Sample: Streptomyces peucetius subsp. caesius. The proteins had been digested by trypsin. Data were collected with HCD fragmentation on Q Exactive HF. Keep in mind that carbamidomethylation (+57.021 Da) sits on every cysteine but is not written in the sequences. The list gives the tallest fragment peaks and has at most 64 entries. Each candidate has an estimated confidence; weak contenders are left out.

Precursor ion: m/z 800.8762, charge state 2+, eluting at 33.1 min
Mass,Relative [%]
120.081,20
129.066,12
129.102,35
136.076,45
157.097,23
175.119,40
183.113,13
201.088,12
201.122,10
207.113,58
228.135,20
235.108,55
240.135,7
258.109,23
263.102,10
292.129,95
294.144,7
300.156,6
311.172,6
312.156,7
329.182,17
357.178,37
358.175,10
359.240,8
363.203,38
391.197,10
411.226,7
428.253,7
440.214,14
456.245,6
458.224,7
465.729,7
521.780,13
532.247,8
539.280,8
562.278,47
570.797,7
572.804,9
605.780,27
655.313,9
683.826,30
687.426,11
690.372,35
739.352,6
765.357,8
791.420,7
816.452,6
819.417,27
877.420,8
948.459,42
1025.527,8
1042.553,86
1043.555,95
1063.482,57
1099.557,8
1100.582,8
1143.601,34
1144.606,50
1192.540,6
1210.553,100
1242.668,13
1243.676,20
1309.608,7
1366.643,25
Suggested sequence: AYGVFDEEKGCAVR, probability 99%
Modifications: only the fixed ones
Molecular formula: C69H105N19O23S
Monoisotopic mass: 1599.7351 Da
Intensity explained: 53%
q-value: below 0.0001
From protein: Peroxiredoxin (OGH68_10705, A0ABY6I4K8)
Protein positions: 104-117
Species: Streptomyces peucetius
Measured neutral mass: 1599.738 Da
Residues the ladder does not order: G10-V13
Matched peaks: y1+ = 175.119 | y5+ = 562.278 | y6+ = 690.372 | y7+ = 819.417 | y8+ = 948.459 | y9+ = 1063.482 | y9++ = 532.247 | y10+ = 1210.553 | y10++ = 605.780 | y11++ = 655.313 | y12+ = 1366.643 | y12++ = 683.826 | y13++ = 765.357 | b2+ = 235.108 | b3+ = 292.129 | b4+ = 391.197 | y8-H2O++ = 465.729 | y10-H2O+ = 1192.540 | a2+ = 207.113 | a4+ = 363.203 | int(FD) = 263.102 | imm(F) = 120.081 | imm(Y) = 136.076
Apparently also in the isolation window: VGAEVTPEEAKELAR, 2+, precursor 799.93. Ions: b2+ = 157.097 | b3+ = 228.135 | b4+ = 357.178 | y3+ = 359.240 | b5+ = 456.245 | y7+ = 816.452 | y9+ = 1042.553 | y10+ = 1143.601 | y11+ = 1242.668